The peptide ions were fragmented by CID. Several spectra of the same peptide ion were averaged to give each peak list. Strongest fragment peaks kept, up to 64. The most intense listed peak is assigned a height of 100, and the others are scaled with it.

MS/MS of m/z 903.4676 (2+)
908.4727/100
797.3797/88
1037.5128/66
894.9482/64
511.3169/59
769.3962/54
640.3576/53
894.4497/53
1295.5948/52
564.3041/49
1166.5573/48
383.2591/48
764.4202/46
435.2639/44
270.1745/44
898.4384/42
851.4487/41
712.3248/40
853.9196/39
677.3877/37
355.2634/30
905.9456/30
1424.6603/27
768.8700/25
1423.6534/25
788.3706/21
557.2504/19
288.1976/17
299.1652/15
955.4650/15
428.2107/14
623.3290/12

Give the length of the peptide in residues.
Residues: 16.

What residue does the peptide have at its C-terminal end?
R = arginine.

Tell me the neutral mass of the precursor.
1804.921 Da; that is (m/z − 1.00728) times 2.

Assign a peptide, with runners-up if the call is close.
* VIGLQEEEGSSLEFLR: 99%

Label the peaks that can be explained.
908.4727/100 [y8]
797.3797/88 [y14²⁺]
1037.5128/66 [y9]
894.9482/64 [prec-NH3²⁺]
511.3169/59 [b5]
769.3962/54 [b7]
640.3576/53 [b6]
894.4497/53 [prec-H2O²⁺]
1295.5948/52 [y11]
564.3041/49 [y4]
1166.5573/48 [y10]
383.2591/48 [b4]
764.4202/46 [y6]
435.2639/44 [y3]
270.1745/44 [b3]
898.4384/42 [b8]
851.4487/41 [y7]
712.3248/40 [y12²⁺]
853.9196/39 [y15²⁺]
677.3877/37 [y5]
355.2634/30 [a4]
905.9456/30 [unassigned]
1424.6603/27 [y12 13C]
768.8700/25 [y13²⁺]
1423.6534/25 [y12]
788.3706/21 [y14-H2O²⁺]
557.2504/19 [unassigned]
288.1976/17 [y2]
299.1652/15 [internal GLQ]
955.4650/15 [b9]
428.2107/14 [internal GLQE]
623.3290/12 [b6-NH3]